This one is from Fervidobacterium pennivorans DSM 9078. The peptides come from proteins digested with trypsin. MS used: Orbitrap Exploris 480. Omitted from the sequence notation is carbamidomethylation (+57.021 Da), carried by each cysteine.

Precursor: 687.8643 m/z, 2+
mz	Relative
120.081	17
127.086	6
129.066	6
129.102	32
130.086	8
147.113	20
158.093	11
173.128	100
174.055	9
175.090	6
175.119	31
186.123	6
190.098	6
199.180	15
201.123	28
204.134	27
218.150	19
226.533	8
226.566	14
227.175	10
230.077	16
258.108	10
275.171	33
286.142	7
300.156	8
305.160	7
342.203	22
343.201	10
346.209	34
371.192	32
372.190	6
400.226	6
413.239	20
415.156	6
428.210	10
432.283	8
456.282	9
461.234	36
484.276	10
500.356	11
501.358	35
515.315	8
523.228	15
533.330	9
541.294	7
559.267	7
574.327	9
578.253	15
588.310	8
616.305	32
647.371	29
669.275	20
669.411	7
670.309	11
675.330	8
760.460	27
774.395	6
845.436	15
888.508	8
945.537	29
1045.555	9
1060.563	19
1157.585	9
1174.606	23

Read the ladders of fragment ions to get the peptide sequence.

Precursor at m/z 687.8643 and 2+, hence neutral mass 1373.714 Da.

We read the y series from the C-terminus, starting from water plus a proton (19.018):
y1 147.113: +128.095 = K
y2 218.150: +71.037 = A
y4 432.283: +214.133 = a gap, perhaps L/I + T
y5 533.330: +101.047 = T
y6 647.371: +114.041 = N
y7 760.460: +113.089 = L/I
y8 888.508: +128.048 = Q
y9 945.537: +57.029 = G
y10 1060.563: +115.026 = D
y11 1174.606: +114.043 = N
Delta mass, final y ion to intact peptide (MH+): 200.12 = a gap, perhaps L/I + S, or T + V

b ladder, starting at 1.007 for a proton, read from the N-terminus:
b2 201.123: +200.116 = a gap, perhaps L/I + S, or T + V
b 1157.585: +956.462 = residues left unassigned
From: last b ion; to: whole peptide (MH+ - H2O); difference: 199.13 = a gap, perhaps A + K

What the steps support is {200.116}NDGQLNT{214.133}AK; they leave the rest open. L is written for L/I.

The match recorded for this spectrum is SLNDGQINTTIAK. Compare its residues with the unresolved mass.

200.116: SL, 200.116 by calculation
214.133: TI, 214.132 by calculation
Its calculated mass is 1373.715 Da, and the precursor gives 1373.714.

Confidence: 99%
Matched peaks: a2 at 173.13, y1-H2O at 129.10, y9 at 945.54, y6 at 647.37, b2 at 201.12, y7 at 760.46, y11 at 1174.61, y1 at 147.11, y10 at 1060.56, y2 at 218.15, y5 at 533.33, b11 at 1157.59, y5-H2O at 515.32, y1-NH3 at 130.09, y8 at 888.51, y4 at 432.28, int. NDGQ at 415.16